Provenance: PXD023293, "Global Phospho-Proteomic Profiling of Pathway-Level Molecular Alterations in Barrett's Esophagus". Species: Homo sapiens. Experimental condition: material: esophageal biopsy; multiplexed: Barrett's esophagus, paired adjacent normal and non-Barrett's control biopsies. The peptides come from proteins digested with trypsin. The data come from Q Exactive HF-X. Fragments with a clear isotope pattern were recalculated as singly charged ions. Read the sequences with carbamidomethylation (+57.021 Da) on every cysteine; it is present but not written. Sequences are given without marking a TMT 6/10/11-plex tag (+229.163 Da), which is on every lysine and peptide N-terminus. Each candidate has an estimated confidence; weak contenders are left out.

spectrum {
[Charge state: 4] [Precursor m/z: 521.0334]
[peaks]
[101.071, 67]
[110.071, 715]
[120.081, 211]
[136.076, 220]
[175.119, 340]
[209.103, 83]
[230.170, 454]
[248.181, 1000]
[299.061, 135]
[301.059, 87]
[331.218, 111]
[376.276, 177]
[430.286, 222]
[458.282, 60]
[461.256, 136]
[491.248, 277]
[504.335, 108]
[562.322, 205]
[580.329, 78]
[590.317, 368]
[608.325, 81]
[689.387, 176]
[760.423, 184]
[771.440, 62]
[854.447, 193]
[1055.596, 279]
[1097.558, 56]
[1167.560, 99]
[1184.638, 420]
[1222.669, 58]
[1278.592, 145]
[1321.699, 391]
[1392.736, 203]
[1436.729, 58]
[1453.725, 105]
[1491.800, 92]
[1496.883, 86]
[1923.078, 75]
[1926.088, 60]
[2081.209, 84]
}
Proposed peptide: TCVVAHEALPNRVTER [99%]
Theoretical neutral mass: 2080.1050 Da | Cleavages seen: 9 of 15 | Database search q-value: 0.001
Fragment ions:
- y1, 175.119
- y9, 1055.596
- y10, 1184.638
- y11, 1321.699
- y12, 1392.736
- y13, 1491.800
- b1, 331.218
- b2, 491.248
- b3, 590.317
- b4, 689.387
- b5, 760.423
- b8, 1097.558
- y7-17, 854.447
- a3, 562.322
- int AH, 209.103
- Imm-H, 110.071
- tag ion, 230.170